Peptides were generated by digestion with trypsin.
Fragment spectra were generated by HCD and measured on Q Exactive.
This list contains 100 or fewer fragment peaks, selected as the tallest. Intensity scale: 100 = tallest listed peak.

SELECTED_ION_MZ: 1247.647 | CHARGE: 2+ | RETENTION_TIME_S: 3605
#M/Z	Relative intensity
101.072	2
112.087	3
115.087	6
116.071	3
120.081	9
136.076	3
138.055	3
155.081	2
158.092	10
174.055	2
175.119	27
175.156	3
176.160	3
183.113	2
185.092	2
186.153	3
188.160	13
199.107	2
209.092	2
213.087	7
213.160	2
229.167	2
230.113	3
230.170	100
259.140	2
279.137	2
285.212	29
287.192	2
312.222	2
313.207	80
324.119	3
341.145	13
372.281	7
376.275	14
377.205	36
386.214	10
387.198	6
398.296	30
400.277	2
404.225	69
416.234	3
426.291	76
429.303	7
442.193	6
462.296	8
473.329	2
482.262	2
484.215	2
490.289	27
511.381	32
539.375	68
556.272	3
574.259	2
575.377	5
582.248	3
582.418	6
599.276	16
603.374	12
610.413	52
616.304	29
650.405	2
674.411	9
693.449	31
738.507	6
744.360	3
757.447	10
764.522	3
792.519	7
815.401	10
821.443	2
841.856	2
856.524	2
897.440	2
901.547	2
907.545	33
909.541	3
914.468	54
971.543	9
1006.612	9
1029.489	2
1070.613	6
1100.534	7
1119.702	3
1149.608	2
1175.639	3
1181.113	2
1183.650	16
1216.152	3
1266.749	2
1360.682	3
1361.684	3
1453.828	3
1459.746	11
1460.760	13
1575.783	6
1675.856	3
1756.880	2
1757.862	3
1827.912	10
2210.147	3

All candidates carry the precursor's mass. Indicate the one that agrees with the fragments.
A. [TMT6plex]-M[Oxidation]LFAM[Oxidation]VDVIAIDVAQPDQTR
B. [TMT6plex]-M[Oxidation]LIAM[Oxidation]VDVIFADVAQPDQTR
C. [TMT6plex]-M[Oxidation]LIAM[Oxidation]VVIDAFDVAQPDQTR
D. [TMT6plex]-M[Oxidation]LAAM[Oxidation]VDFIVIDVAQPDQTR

[TMT6plex]-M[Oxidation]LIAM[Oxidation]VDVIFADVAQPDQTR, choice B. Matching b and y ions: 9 for A, 15 for B, 12 for C and 9 for D.

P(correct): 99%
Labelled peaks:
tag ion: 230.17
b2-CH4SO: 426.29
y3: 404.23
b3-CH4SO: 539.38
y8: 914.47
b4-CH4SO: 610.41
b1: 377.21
y5: 616.30
y1: 175.12
b2: 490.29
y5-NH3: 599.28
internal-QPD: 341.15
y13 13C: 1460.76
b3: 603.37
y13: 1459.75
y17-CH4SO: 1827.91
y1-NH3: 158.09
y7: 815.40
y3-H2O: 386.21
b5-CH4SO: 757.45
immonium F: 120.08
b7-CH4SO: 971.54
b4: 674.41
a2: 462.30
y10: 1100.53
b8-CH4SO: 1070.61
y3-NH3: 387.20
internal-PDQT: 442.19
a3: 575.38
y12 13C: 1361.68
y6: 744.36
y12: 1360.68
immonium R-NH3: 112.09
y9: 1029.49
b5: 821.44
y16-CH4SO: 1756.88
y2-NH3: 259.14
immonium Q: 101.07
y8-NH3: 897.44